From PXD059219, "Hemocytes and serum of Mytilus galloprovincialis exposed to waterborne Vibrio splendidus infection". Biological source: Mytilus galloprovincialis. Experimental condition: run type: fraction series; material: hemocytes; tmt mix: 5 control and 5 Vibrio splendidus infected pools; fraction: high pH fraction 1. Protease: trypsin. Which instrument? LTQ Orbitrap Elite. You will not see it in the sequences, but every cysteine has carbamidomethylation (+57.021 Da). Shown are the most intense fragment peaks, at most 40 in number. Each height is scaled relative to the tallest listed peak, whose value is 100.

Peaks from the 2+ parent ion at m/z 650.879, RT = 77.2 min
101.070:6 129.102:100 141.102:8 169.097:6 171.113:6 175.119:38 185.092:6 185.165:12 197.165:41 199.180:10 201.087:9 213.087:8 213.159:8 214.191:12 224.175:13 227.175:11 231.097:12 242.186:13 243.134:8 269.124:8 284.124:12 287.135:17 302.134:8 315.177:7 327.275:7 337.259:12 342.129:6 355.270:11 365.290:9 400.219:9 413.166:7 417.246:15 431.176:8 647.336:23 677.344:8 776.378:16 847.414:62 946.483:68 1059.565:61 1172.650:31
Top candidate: KLIVAETELER [0.99]
PTMs: none
Elemental formula: C57H101N15O19
Calculated mass: 1299.7398 Da
Intensity explained: 71%
From protein: Tropomyosin (MGAL_10B038529, A0A8B6F9D9)
Position in protein: 168-178
Assigned peaks: internal VA = 171.113, y1 = 175.119, internal IV-CO = 185.165, internal LI-CO = 199.180, internal AE = 201.087, internal ET-H2O = 213.087, internal IV = 213.159, a2 = 214.191, b2-H2O = 224.175, internal LI = 227.175, internal ET = 231.097, b2 = 242.186, internal EL = 243.134, internal AET-H2O = 284.124, y2-NH3 = 287.135, internal AET = 302.134, a3 = 327.275, b3-H2O = 337.259, b3 = 355.270, y3-NH3 = 400.219, y3 = 417.246, internal AETE = 431.176, y5 = 647.336, y6 = 776.378, y7 = 847.414, y8 = 946.483, y9 = 1059.565, y10 = 1172.650